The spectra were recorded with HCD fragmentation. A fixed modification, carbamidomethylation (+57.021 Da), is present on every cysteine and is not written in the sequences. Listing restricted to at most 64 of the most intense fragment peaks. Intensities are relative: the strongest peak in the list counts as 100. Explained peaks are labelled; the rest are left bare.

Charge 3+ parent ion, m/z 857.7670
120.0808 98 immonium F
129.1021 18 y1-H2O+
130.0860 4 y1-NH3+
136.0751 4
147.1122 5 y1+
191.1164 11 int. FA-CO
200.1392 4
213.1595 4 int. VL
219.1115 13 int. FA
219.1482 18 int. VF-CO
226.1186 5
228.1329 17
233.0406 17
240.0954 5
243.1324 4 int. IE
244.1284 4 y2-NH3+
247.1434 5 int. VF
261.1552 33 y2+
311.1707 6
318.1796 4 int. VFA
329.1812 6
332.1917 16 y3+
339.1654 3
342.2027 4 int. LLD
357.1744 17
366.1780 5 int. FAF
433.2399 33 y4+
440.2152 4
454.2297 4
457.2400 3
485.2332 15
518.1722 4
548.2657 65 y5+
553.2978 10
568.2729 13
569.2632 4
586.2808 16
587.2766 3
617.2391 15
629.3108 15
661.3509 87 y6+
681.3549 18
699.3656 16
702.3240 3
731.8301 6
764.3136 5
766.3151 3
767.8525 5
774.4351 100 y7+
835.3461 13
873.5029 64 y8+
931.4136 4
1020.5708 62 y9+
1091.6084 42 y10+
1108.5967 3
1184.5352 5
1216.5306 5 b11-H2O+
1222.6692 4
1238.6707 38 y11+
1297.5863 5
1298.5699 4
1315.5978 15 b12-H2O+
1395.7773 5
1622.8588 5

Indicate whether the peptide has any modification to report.
Yes. On the peptide: oxidation on M8.

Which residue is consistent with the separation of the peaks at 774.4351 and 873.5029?
A gap of 99.0678 fits valine (V), residue mass 99.0684.

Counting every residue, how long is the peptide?
23 amino acid residues.

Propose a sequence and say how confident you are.
GIEQTICM(ox)LDGVFAFVLLDTANK
Estimated probability: 0.99

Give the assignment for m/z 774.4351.
The signal at m/z 774.4351 corresponds to y7+, namely the last 7 residues (LLDTANK), charge 1+.

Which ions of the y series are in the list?
y1, y2, y3, y4, y5, y6, y7, y8, y9, y10 and y11.

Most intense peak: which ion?
The identity of the m/z 774.4351 peak is y7+: the last 7 residues (LLDTANK), charge 1+.